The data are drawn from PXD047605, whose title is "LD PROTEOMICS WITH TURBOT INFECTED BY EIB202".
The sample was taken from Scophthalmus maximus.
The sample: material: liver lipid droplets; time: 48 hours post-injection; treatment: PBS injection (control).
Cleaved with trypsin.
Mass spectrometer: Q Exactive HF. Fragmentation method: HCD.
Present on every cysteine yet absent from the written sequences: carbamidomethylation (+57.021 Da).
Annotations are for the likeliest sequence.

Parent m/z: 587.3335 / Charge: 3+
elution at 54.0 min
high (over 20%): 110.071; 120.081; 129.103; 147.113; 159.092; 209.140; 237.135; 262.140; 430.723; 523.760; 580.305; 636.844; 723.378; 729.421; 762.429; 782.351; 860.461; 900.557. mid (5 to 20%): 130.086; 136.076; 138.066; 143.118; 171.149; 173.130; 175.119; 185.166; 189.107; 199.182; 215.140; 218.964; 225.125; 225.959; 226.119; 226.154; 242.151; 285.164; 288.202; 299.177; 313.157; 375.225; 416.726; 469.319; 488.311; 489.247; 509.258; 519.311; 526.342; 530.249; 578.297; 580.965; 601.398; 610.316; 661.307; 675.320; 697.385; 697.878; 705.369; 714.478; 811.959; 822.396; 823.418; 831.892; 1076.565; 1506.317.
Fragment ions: 110.071 is imm(H) | 129.103 is y1-H2O | 130.086 is y1-NH3 | 147.113 is y1 | 159.092 is imm(W) | 209.140 is a2 | 237.135 is b2 | 242.151 is internal LQ | 262.140 is y2 | 375.225 is y3 | 430.723 is b8++ | 488.311 is y4 | 519.311 is y8++ | 523.760 is b9++ | 526.342 is internal WLLL | 580.305 is b10++ | 601.398 is y5 | 636.844 is b11++ | 697.385 is y12-NH3++ | 705.369 is b7-H2O | 714.478 is y6 | 723.378 is b7 | 762.429 is y13++ | 811.959 is y14++ | 900.557 is y7
Best match: HVLQSSAHWLLLLDK [0.99]
Elemental formula: C82H130N22O21
Calculated monoisotopic mass: 1758.9781 Da
Error: +0.3 ppm
Explained intensity: 58%
Bond coverage: 10 of 14
Residues the ladder does not order: L3-A7